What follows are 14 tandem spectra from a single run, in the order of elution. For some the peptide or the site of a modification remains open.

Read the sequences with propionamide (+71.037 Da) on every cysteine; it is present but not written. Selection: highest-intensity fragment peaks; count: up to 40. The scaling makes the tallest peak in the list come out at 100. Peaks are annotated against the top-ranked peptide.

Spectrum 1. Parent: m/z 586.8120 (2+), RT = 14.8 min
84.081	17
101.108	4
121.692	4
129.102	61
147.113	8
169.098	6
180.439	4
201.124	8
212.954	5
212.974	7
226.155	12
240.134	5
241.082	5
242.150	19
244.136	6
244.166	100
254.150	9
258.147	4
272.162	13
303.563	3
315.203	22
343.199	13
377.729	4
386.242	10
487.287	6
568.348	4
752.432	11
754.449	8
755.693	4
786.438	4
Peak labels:
147.113 → y(1) +K
244.166 → y(2) +P
226.155 → b(2) +KP
129.102 → y(1)-H2O
101.108 → a(1)
84.081 → imm(K-NH3)
Top candidate: KPGFCPEVPK [leaning]

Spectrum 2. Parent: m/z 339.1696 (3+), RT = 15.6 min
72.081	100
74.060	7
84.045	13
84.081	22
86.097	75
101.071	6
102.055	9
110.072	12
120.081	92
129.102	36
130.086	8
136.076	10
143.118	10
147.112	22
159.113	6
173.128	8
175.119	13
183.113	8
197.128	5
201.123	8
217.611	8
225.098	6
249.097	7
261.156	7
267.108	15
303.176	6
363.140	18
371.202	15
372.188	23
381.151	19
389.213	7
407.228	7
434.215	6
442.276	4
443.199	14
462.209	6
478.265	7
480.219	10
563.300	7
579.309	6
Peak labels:
147.112 → y(1) +K
74.060 → y(1)²⁺
261.156 → y(2) +N
389.213 → y(3) +Q
267.108 → b(2) +EH
381.151 → b(3) +N
480.219 → b(4) +V
129.102 → y(1)-H2O
130.086 → y(1)-NH3
371.202 → y(3)-H2O
372.188 → y(3)-NH3
249.097 → b(2)-H2O
363.140 → b(3)-H2O
462.209 → b(4)-H2O
102.055 → a(1)
72.081 → imm(V)
84.045 → imm(E-H2O)
84.081 → imm(K-NH3)
101.071 → imm(Q)
110.072 → imm(H)
120.081 → imm(F)
Top candidate: EHNVFQNK [confident]
Molecular formula: C44H66N14O14 | Error: -1.3 ppm | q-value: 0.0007 | Organism: Bos taurus | Residues whose order the peaks leave open: E1-H2

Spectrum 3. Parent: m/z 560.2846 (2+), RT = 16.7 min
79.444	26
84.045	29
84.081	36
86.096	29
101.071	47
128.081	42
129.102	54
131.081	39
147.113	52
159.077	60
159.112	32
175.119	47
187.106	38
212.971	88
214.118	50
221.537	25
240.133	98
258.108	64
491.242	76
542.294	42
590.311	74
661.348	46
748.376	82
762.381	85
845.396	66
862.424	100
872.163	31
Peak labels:
147.113 → y(1) +K
491.242 → y(4) +TNE
748.376 → y(6) +KE
862.424 → y(7) +N
129.102 → y(1)-H2O
845.396 → y(7)-NH3
240.133 → b(2)-H2O
84.045 → imm(E-H2O)
84.081 → imm(K-NH3)
Top candidate: KENKETNEK [fairly confident]
Molecular formula: C45H78N14O19 | Error: -1.9 ppm | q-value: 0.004 | Organism: Bos taurus | Residues whose order the peaks leave open: K1-E2, K4-E5, T6-E8

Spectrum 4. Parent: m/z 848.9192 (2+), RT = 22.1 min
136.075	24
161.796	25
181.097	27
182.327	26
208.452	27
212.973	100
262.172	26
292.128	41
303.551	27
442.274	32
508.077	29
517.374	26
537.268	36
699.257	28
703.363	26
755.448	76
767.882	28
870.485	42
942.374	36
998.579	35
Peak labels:
442.274 → y(4)
755.448 → y(7) +GKQ
870.485 → y(8) +D
998.579 → y(9) +K
703.363 → y(12)²⁺ +YED
292.128 → b(2) +YQ
699.257 → b(5) +YED
942.374 → b(7) +KD
136.075 → imm(Y)
Top candidate: YQYEDKDGKQPLGR [fairly confident]
Molecular formula: C74H113N21O25 | Error: +1.3 ppm | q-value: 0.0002 | Residues whose order the peaks leave open: Y1-Q2, Y3-D5, G8-Q10, P11-R14

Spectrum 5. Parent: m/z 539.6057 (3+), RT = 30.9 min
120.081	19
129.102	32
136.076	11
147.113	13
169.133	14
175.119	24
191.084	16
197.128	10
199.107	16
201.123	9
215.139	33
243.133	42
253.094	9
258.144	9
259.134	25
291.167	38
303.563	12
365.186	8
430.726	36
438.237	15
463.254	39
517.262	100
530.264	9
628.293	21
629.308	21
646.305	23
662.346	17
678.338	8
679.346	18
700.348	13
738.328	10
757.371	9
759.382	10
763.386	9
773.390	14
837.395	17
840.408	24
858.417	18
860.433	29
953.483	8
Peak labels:
147.113 → y(1) +K
291.167 → y(3) +SG
517.262 → y(5) +PE
259.134 → y(5)²⁺
646.305 → y(6) +E
759.382 → y(7) +L
860.433 → y(8) +T
430.726 → y(8)²⁺
258.144 → b(2) +KE
629.308 → b(5) +LEE
700.348 → b(6) +A
757.371 → b(7) +G
858.417 → b(8) +T
129.102 → y(1)-H2O
628.293 → y(6)-H2O
840.408 → b(8)-H2O
953.483 → b(9)-H2O
197.128 → int TL-H2O
215.139 → int TL
243.133 → int EL
Top candidate: KELEEAGTLEPESGK [confident]
Molecular formula: C68H113N17O28 | Error: +0.7 ppm | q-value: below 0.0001 | Organism: Bos taurus | Residues whose order the peaks leave open: K1-E2, L3-E5, P11-E12, S13-G14

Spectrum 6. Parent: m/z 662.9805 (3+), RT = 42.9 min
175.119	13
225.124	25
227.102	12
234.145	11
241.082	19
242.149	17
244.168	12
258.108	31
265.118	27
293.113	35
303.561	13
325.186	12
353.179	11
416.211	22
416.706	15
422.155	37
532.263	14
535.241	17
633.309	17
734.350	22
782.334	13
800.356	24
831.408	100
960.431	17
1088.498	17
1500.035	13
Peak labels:
175.119 → y(1) +R
532.263 → y(4) +GNW
633.309 → y(5) +T
734.350 → y(6) +T
831.408 → y(7) +P
416.211 → y(7)²⁺
1088.498 → y(9) +QE
800.356 → b(11)
782.334 → b(11)-H2O
227.102 → int EP
258.108 → int QE
Top candidate: AASGGGGVGDAVQEPTTGNWR [fairly confident]
Molecular formula: C82H127N27O31 | Error: +0.3 ppm | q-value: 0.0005 | Organism: Bos taurus | Residues whose order the peaks leave open: A1-A11, Q13-E14, G18-W20

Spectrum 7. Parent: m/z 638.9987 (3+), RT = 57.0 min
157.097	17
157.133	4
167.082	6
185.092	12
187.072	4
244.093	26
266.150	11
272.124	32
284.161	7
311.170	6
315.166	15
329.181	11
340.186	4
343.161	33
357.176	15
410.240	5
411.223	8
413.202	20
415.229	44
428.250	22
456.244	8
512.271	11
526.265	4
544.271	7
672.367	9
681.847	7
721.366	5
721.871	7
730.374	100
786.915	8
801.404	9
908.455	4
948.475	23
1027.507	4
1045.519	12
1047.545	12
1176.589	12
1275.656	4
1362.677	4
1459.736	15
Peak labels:
415.229 → y(4)
544.271 → y(5) +E
672.367 → y(6) +K
801.404 → y(7) +E
948.475 → y(8) +F
1047.545 → y(9) +V
1176.589 → y(10) +E
1275.656 → y(11) +V
1362.677 → y(12) +S
681.847 → y(12)²⁺
1459.736 → y(13) +P
730.374 → y(13)²⁺
786.915 → y(14)²⁺ +I
908.455 → y(17)²⁺ +GDA
157.097 → b(2) +VG
272.124 → b(3) +D
343.161 → b(4) +A
456.244 → b(5) +I
526.265 → y(5)-H2O
721.366 → y(13)-H2O²⁺
315.166 → a(4)
428.250 → a(5)
167.082 → int PS-H2O
185.092 → int PS
187.072 → int DA
244.093 → int GDA
266.150 → int PSV-H2O
284.161 → int PSV
357.176 → int GDAI
413.202 → int PSVE
512.271 → int PSVEV
721.871 → y(13)-H2O²⁺ isotope
Top candidate: VGDAIPSVEVFEKEPGNK [confident]
Molecular formula: C85H135N21O29 | Error: +0.4 ppm | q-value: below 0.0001 | Organism: Bos taurus | Residues whose order the peaks leave open: P15-K18

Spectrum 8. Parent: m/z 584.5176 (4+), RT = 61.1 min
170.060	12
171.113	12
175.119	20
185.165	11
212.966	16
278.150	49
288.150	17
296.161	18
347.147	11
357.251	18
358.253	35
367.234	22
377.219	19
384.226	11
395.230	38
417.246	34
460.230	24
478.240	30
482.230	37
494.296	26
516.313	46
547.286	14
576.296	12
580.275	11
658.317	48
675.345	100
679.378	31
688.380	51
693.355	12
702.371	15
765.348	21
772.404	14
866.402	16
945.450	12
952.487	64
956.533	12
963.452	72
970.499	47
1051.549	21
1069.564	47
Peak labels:
175.119 → y(1) +R
417.246 → y(3) +IE
516.313 → y(4) +V
679.378 → y(5) +Y
580.275 → b(5)
693.355 → b(6) +I
675.345 → b(6)-H2O
Top candidate: VDEHVIDQGDDGDNFYVIER [fairly confident]
Molecular formula: C100H147N27O38 | Error: +0.5 ppm | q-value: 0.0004 | Organism: Bos taurus | Residues whose order the peaks leave open: V1-V5, D7-F15, I18-E19

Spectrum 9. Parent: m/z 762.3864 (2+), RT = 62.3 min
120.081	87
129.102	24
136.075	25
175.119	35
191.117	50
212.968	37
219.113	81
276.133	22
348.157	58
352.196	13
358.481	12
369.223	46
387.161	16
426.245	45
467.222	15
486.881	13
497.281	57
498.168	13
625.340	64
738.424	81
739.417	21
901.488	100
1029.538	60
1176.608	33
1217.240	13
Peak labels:
175.119 → y(1) +R
369.223 → y(3) +PP
426.245 → y(4) +G
497.281 → y(5) +A
625.340 → y(6) +Q
738.424 → y(7) +L
901.488 → y(8) +Y
1029.538 → y(9) +Q
1176.608 → y(10) +F
219.113 → b(2) +FA
348.157 → b(3) +E
352.196 → y(3)-NH3
191.117 → a(2)
276.133 → int FQ
120.081 → imm(F)
136.075 → imm(Y)
Top candidate: FAEFQYLQAGPPR [confident]
Molecular formula: C72H102N18O19 | Error: +0.9 ppm | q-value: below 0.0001 | Organism: Bos taurus | Residues whose order the peaks leave open: F1-A2

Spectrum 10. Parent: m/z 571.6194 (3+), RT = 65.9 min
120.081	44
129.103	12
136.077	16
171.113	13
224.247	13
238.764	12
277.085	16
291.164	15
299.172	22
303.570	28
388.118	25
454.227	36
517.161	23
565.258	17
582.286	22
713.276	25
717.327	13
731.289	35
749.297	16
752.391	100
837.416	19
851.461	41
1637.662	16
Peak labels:
291.164 → y(3) +SGK
454.227 → y(4) +Y
582.286 → y(5) +Q
752.391 → y(7) +GL
851.461 → y(8) +V
749.297 → b(6)
129.103 → y(1)-H2O
565.258 → y(5)-NH3
388.118 → b(3)-H2O
517.161 → b(4)-H2O
731.289 → b(6)-H2O
171.113 → int GL
277.085 → int EM(ox)
299.172 → int GLQ
136.077 → imm(Y)
Top candidate: EEM(ox)ELTLVGLQYSGK [fairly confident]
Molecular formula: C74H121N17O27S | Error: +1.5 ppm | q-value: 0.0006 | Residues whose order the peaks leave open: E1-T6, G9-L10, S13-K15

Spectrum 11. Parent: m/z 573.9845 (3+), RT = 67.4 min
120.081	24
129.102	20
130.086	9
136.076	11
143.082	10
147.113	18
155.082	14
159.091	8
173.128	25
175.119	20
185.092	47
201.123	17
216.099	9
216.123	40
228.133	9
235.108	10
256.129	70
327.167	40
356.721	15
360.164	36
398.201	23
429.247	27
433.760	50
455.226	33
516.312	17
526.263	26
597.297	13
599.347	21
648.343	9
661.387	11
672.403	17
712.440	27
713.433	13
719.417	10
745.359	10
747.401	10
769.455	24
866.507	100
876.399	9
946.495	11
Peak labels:
147.113 → y(1) +K
516.312 → y(5)
712.440 → y(7) +PV
356.721 → y(7)²⁺
769.455 → y(8) +G
866.507 → y(9) +P
433.760 → y(9)²⁺
185.092 → b(2) +(ac)-AA
256.129 → b(3) +A
327.167 → b(4) +A
398.201 → b(5) +A
455.226 → b(6) +G
526.263 → b(7) +A
597.297 → b(8) +A
129.102 → y(1)-H2O
130.086 → y(1)-NH3
228.133 → a(3)
143.082 → int AA
155.082 → int PG
216.099 → int ASG
Top candidate: (ac)-AAAAAGAASGLPGPVAQGLK [confident]
Molecular formula: C75H126N22O24 | Error: +0.1 ppm | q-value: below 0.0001 | Organism: Bos taurus | Residues whose order the peaks leave open: A1-A2, S9-L11, P14-V15, A16-L19

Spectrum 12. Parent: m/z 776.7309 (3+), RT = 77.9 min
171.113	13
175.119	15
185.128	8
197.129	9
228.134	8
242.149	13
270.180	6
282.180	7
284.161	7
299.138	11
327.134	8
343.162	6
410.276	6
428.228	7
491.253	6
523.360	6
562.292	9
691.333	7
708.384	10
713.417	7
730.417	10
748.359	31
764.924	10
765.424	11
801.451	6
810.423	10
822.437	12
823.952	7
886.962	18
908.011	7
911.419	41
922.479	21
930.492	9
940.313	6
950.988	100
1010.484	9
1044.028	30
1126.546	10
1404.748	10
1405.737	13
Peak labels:
175.119 → y(1) +R
730.417 → y(7)
801.451 → y(8) +A
930.492 → y(9) +E
708.384 → y(13)²⁺
764.924 → y(14)²⁺ +I
822.437 → y(15)²⁺ +D
886.962 → y(16)²⁺ +E
922.479 → y(17)²⁺ +A
950.988 → y(18)²⁺ +G
1044.028 → y(19)²⁺ +W
242.149 → b(3) +GAL
428.228 → b(4) +W
691.333 → b(13)-NH3²⁺
171.113 → int GL
185.128 → int AL
228.134 → int GGL
765.424 → y(14)²⁺ isotope
Top candidate: GALWGAEDITRLDEAGGLQSLR [fairly confident]
Molecular formula: C100H162N30O34 | Error: -6.9 ppm | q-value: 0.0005 | Organism: Bos taurus | Residues whose order the peaks leave open: G1-L3, T10-D13, G16-L21

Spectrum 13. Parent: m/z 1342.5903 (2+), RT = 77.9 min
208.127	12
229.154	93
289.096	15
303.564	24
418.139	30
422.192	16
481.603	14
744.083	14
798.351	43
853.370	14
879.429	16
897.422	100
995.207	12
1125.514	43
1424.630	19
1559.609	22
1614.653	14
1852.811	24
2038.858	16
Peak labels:
229.154 → y(2) +PL
798.351 → b(7)
897.422 → b(8) +V
1125.514 → b(10) +PM
1424.630 → b(13) +PSD
1852.811 → b(16) +WNQ
2038.858 → b(17) +W
289.096 → int NC
418.139 → int NCE
Top candidate: MSQSLNHVPMPSDWNQWNCEPL [fairly confident]
Molecular formula: C116H170N32O36S3 | Error: +1.6 ppm | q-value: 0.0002 | Organism: Bos taurus | Residues whose order the peaks leave open: M1-H7, P9-M10, P11-D13, W14-Q16, N18-E20, P21-L22

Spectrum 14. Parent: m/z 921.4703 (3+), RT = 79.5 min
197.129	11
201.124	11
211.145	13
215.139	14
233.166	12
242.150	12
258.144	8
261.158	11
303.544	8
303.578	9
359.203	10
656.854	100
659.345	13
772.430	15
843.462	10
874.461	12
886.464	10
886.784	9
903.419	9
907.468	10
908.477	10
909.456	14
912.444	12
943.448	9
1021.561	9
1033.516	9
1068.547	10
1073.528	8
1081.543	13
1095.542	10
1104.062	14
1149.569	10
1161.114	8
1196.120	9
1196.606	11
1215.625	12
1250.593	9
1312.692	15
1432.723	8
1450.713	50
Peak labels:
659.345 → y(7)
772.430 → y(8) +L
843.462 → y(9) +A
1312.692 → y(13)
656.854 → y(13)²⁺
1068.547 → y(21)²⁺
1104.062 → y(22)²⁺ +A
1196.120 → y(24)²⁺ +AL
1450.713 → b(14)
1095.542 → y(22)-NH3²⁺
215.139 → a(2)
Top candidate: ELEALAARPESPGEPPFQALVEAAGGR [fairly confident]
Molecular formula: C121H192N34O40 | Error: -5.2 ppm | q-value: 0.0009 | Organism: Bos taurus | Residues whose order the peaks leave open: E1-E3, A4-L5, A7-E14, P15-Q18, V21-R27

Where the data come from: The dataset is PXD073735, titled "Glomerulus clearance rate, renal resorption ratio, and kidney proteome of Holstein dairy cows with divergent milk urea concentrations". The sample material stems from Bos taurus. Sample details: strain: German Holstein; material: kidney cortex and medulla; medium: total mixed ration, 15% crude protein. Digestion of the proteins employed trypsin. Analysis was carried out on Q Exactive HF.